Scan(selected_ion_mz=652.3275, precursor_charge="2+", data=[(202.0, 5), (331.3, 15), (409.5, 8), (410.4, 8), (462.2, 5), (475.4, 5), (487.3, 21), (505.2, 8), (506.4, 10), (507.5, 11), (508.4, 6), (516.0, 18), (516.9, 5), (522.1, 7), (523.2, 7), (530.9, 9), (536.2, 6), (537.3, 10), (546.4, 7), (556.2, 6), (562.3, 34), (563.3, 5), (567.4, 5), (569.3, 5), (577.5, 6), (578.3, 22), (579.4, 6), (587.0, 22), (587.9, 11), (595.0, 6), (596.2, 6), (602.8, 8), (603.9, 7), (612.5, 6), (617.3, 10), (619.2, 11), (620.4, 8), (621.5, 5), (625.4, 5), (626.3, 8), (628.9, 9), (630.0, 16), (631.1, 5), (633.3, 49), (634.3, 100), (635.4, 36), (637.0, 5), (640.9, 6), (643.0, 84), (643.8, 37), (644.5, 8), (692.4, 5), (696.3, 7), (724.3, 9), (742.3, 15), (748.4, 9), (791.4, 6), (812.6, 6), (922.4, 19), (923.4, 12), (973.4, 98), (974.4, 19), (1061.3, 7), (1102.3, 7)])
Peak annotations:
b2 202.0
y6^2 or b3 331.3
y4 475.4
y9^2 487.3
b5 556.2
y5 562.3
y5 13C 563.3
b6-17 626.3
b7-18 724.3
b7 742.3
y7 748.4
y9 973.4
y9 13C 974.4
Rank 1: NSEPQSVSLTNK (almost certain, 99%)
Modifications: none
Precursor mass error: -0.9 ppm
Cleavages seen: 5 of 11
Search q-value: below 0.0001
Protein match: Apoptosis-inducing factor 1, mitochondrial (BEMITA_LOCUS86, A0AAI8UUR0)
Position in protein: 382-393
Protein's organism: Bemisia tabaci

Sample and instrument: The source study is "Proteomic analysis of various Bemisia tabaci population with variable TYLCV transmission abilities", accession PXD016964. The biological material was derived from Bemisia tabaci. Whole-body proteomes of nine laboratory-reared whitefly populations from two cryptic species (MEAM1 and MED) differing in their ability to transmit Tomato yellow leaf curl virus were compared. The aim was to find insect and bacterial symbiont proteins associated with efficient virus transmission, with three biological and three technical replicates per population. Proteins were proteolysed with trypsin. Measured on LTQ Orbitrap Velos. Low-resolution MS/MS; allow 0.5 m/z on fragment masses.